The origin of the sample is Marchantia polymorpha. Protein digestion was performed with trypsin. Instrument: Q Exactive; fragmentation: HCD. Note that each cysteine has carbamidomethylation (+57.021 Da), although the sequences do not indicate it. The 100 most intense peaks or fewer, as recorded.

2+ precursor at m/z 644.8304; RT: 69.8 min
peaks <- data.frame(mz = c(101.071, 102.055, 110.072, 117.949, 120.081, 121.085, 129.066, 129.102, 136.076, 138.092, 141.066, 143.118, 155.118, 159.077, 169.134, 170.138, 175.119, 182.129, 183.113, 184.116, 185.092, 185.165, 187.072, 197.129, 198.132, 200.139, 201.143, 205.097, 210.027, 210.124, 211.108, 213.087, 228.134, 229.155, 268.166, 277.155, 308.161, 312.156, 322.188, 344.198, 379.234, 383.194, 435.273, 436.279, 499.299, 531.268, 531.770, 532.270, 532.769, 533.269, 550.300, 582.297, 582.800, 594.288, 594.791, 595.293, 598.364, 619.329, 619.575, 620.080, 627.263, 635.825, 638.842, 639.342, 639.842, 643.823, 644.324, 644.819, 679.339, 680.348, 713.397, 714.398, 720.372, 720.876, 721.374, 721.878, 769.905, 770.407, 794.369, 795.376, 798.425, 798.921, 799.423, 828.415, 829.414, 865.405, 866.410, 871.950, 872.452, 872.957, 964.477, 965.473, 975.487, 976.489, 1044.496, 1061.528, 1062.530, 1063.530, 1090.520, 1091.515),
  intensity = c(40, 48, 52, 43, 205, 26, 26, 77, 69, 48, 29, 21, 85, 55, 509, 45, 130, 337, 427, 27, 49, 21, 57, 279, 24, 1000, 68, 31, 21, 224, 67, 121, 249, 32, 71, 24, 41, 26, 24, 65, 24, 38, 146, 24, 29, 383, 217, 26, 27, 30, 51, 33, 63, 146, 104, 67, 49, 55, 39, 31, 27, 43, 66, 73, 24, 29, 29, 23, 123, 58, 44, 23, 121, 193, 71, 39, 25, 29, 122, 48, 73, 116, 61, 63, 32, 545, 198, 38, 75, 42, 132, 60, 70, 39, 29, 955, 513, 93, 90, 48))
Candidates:
1. QVPVADEDLFR (very strong)
PTMs: none
Molecular formula: C57H89N15O19
Intensity explained: 65%
Backbone bonds with an ion: 9 of 10
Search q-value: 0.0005
Precursor neutral mass: 1287.646 Da
Fragment ions:
a(1) 101.071
imm E 102.055
imm F 120.081
imm F M+1 121.085
int(AD-CO) 159.077
int(VP-CO) 169.134
int(VP-CO) M+1 170.138
y(1) 175.119
int(AD) 187.072
int(VP) 197.129
int(VP) M+1 198.132
a(2) 200.139
a(2) M+1 201.143
b(2)-H2O 210.124
b(2)-NH3 211.108
b(2) 228.134
int(PVA) 268.166
b(3)-NH3 308.161
y(2) 322.188
int(PVAD) 383.194
y(3) 435.273
y(3) M+1 436.279
y(9)(2+) 531.268
y(9)(2+) M+1 531.770
y(9)(2+) M+2 532.270
y(9)(2+) M+3 532.769
y(4)-NH3 533.269
y(4) 550.300
int(PVADED) 627.263
p-H2O(2+) 635.825
y(5) 679.339
y(5) M+1 680.348
y(6) 794.369
y(6) M+1 795.376
y(7) 865.405
y(7) M+1 866.410
y(8) 964.477
y(8) M+1 965.473
y(9)-NH3 1044.496
y(9) 1061.528
y(9) M+1 1062.530
y(9) M+2 1063.530